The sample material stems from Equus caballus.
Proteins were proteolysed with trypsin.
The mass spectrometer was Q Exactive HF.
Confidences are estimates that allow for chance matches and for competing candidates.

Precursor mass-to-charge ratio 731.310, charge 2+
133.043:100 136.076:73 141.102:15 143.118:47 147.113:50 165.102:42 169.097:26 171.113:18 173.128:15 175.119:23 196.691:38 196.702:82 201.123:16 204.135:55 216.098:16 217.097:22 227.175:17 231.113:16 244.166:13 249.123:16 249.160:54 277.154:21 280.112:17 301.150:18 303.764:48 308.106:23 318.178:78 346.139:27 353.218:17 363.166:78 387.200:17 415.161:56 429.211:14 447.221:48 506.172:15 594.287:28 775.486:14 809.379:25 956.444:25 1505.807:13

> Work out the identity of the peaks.
immonium C(cam) = 133.043, y1 = 147.113, y2 = 204.135, y3-NH3 = 301.150, y3 = 318.178, b3 = 346.139, int(FTN) = 363.166, y4-H2O = 429.211, y4 = 447.221, b4 = 506.172, y5 = 594.287, y7 = 809.379, y8 = 956.444

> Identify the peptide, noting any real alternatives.
[Gln->pyro-Glu]-QSFC[Carbamidomethyl]FTNFENGK (almost certain, 99%)

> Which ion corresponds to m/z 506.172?
That peak, m/z 506.172, is b4: the first 4 residues (QSFC), charge 1+.